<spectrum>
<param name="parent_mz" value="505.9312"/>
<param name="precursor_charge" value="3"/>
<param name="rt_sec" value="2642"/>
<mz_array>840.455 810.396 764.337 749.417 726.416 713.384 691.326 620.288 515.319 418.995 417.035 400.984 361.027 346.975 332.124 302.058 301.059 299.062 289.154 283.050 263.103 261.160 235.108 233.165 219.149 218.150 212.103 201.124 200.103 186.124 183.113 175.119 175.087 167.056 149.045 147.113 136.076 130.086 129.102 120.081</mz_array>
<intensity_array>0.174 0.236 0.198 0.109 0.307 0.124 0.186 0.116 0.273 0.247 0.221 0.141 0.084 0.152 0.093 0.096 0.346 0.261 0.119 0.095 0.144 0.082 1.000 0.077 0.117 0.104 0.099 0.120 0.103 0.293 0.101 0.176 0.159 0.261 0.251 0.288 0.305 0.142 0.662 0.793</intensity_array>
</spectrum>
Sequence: DFSIGK(fo)NPNPASIK
Confidence: 30%
Precursor neutral mass: 1514.772 Da
Fragment assignments: immonium F at 120.081, y_1-H2O at 129.102, y_1-NH3 at 130.086, y_1 at 147.113, y_4-NH3^2 at 201.124, a_2 at 235.108, b_2 at 263.103, b_3-H2O at 332.124, y_5 at 515.319, b_12-NH3^2 at 620.288, y_7 at 726.416, y_8 at 840.455

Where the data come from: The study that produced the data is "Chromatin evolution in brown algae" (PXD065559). Sample conditions: organism: Undaria pinnatifida; medium: Provasoli enriched seawater; extract: acid-extracted histones, in-gel trypsin digest; method: Orbitrap Astral, data-dependent acquisition. Digestion of the proteins employed trypsin. How were the ions fragmented? By HCD.